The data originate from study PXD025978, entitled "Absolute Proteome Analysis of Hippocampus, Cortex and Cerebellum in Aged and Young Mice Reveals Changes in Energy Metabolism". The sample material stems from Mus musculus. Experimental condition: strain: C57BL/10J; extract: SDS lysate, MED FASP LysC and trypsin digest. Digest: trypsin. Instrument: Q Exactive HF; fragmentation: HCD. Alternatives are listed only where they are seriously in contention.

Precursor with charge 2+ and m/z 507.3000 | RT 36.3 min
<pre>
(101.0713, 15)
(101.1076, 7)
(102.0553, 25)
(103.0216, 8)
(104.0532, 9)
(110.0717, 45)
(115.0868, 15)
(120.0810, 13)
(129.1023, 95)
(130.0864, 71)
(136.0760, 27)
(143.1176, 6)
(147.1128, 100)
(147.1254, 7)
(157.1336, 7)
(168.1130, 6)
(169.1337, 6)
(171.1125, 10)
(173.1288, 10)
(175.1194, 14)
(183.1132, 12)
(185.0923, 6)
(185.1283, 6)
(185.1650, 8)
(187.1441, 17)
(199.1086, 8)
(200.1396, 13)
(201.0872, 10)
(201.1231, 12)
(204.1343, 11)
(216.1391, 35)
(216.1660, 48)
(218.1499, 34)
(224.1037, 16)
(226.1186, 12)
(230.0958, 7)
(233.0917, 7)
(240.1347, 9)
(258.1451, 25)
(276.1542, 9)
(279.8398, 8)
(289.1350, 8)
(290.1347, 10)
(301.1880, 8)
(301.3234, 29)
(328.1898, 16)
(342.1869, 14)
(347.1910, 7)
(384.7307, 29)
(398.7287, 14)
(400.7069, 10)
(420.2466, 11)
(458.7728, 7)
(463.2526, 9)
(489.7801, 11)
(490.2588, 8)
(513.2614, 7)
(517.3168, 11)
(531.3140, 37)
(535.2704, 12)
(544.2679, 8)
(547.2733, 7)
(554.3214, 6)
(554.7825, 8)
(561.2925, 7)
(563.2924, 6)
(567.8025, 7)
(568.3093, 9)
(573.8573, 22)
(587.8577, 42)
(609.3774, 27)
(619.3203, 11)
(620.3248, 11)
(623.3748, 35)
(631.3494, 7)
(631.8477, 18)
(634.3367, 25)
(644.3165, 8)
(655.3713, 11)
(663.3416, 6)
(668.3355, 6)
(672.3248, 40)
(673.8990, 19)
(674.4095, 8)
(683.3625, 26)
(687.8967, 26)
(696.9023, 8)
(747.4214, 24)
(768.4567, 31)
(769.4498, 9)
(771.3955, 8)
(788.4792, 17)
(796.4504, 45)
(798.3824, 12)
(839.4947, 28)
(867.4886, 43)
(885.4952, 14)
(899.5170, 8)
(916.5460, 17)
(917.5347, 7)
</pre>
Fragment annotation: 147.11 y1, 218.15 y2, 788.48 y7, 916.55 y8, 458.77 y8²⁺, 226.12 b2, 513.26 b4, 683.36 b6, 342.19 b6²⁺, 796.45 b7, 398.73 b7²⁺, 867.49 b8, 129.10 y1-H2O, 130.09 y1-NH3, 200.14 y2-H2O, 201.12 y2-NH3, 899.52 y8-NH3, 655.37 a6, 768.46 a7, 839.49 a8, 101.07 imm Q, 101.11 imm K, 104.05 imm M
Top hit: PQMRGLLAK
Confidence: very high
Next best: none in contention
Modified residues: none | Molecular formula: C44H80N14O11S | Share of listed intensity explained: 36% | Protein match: Cytochrome c oxidase subunit 6C (Cox6c, Q9CPQ1) | Organism: Mus musculus | Observed mass: 1012.585 Da